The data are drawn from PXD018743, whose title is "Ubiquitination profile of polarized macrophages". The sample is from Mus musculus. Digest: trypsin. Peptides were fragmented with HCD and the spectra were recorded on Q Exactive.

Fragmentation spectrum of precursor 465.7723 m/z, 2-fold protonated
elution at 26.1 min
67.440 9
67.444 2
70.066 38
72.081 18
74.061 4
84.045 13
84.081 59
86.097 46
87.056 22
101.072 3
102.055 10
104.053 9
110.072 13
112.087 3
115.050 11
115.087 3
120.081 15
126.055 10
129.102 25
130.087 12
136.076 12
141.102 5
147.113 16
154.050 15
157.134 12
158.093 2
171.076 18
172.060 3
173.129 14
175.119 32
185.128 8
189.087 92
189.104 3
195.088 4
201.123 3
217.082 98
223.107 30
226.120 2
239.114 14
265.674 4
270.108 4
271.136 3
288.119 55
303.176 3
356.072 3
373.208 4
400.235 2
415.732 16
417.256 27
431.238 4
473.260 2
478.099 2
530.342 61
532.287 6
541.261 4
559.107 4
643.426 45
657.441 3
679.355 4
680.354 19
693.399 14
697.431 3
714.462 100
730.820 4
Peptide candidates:
  SEALLK(+114.04)R (confident)
PTMs: a diglycine remnant of ubiquitin on K6
Matched intensity: 55%
Observed mass: 929.530 Da
Order not shown by the fragments: S1-E2
Annotated peaks:
67.440 9 = ?
67.444 2 = ?
70.066 38 = ?
72.081 18 = ?
74.061 4 = ?
84.045 13 = E-H2O immonium
84.081 59 = ?
86.097 46 = L/I immonium
87.056 22 = ?
101.072 3 = ?
102.055 10 = E immonium
104.053 9 = ?
110.072 13 = ?
112.087 3 = R-NH3 immonium
115.050 11 = ?
115.087 3 = ?
120.081 15 = ?
126.055 10 = ?
129.102 25 = ?
130.087 12 = ?
136.076 12 = ?
141.102 5 = ?
147.113 16 = ?
154.050 15 = ?
157.134 12 = int(AL-CO)
158.093 2 = y(1)-NH3+
171.076 18 = ?
172.060 3 = ?
173.129 14 = ?
175.119 32 = y(1)+
185.128 8 = int(AL)
189.087 92 = a(2)+
189.104 3 = ?
195.088 4 = ?
201.123 3 = ?
217.082 98 = b(2)+
223.107 30 = ?
226.120 2 = ?
239.114 14 = ?
265.674 4 = ?
270.108 4 = b(3)-H2O+
271.136 3 = ?
288.119 55 = b(3)+
303.176 3 = ?
356.072 3 = ?
373.208 4 = ?
400.235 2 = ?
415.732 16 = ?
417.256 27 = y(2)+
431.238 4 = ?
473.260 2 = ?
478.099 2 = ?
530.342 61 = y(3)+
532.287 6 = ?
541.261 4 = ?
559.107 4 = ?
643.426 45 = y(4)+
657.441 3 = ?
679.355 4 = ?
680.354 19 = ?
693.399 14 = ?
697.431 3 = y(5)-NH3+
714.462 100 = y(5)+
730.820 4 = ?